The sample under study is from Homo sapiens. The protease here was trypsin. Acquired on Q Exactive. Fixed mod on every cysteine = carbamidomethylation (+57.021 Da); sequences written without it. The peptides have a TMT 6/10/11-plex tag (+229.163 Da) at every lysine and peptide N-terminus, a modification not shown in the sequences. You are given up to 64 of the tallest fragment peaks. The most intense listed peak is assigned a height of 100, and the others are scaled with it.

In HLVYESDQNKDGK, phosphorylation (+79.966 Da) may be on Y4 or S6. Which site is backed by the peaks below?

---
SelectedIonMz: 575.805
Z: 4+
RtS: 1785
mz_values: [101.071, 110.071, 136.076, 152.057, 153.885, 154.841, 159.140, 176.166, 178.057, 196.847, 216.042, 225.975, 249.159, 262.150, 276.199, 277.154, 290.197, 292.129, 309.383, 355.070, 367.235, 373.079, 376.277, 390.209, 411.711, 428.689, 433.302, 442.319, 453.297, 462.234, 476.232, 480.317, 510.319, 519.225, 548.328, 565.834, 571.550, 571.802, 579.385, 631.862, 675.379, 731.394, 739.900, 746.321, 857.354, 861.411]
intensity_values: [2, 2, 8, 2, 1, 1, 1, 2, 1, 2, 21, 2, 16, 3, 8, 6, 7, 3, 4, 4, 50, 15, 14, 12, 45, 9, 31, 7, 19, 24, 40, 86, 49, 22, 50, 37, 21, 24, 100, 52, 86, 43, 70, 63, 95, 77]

Assigned site Y4: HLVY[Phospho]ESDQNKDGK. The signal assigned to b4++ at 411.711, y8++ at 675.379 and y9++ at 739.900 is compatible with Y4 and not with S6.

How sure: very strong
Identified fragments:
b3 579.385
y8++ 675.379
b2 480.317
y10++ 861.411
y9++ 739.900
y7++ 631.862
b1 367.235
y3 548.328
y5++ 510.319
b4++ 411.711
y9-NH3++ 731.394
b5++ 476.232
y6-NH3++ 565.834
y2 433.302
precursor-NH3++++ iso1 571.802
imm(Y(ph)) 216.042
precursor-NH3++++ 571.550
y4++ 453.297
int. Y[Phospho]E 373.079
y1 376.277
imm(Y) 136.076
b3++ 290.197
int. Y[Phospho]E-H2O 355.070
imm(H) 110.071
imm(Q) 101.071